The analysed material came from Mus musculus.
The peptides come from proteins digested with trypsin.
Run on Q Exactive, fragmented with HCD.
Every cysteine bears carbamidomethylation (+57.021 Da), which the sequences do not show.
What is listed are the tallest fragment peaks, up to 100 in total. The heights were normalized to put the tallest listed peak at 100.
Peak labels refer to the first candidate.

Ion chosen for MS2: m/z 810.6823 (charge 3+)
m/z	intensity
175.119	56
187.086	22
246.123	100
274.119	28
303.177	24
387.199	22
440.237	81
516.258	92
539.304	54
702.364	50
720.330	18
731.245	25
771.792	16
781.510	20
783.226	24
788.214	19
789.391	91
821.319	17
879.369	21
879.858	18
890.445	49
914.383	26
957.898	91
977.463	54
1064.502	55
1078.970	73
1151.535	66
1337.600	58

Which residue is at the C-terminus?
The residue is arginine (R).

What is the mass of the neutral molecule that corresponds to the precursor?
It is 2429.025 Da, since (m/z − 1.00728) × 3 gives that value.

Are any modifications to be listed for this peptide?
Yes, it carries a diglycine remnant of ubiquitin on K3.

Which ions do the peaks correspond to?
[(175.119, "y1"), (246.123, "a2"), (274.119, "b2"), (303.177, "y2"), (440.237, "y3"), (516.258, "b3"), (539.304, "y4"), (702.364, "y5"), (789.391, "y6"), (821.319, "b14 2+"), (890.445, "y7"), (914.383, "y16 2+"), (957.898, "y17 2+"), (977.463, "y8"), (1064.502, "y9"), (1078.970, "y18 2+"), (1151.535, "y10"), (1337.600, "y12")]

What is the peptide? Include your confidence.
- SWK[+114.0429]SSCNEGESSSTSYVHQR	99%

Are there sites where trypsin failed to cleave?
The peptide contains none.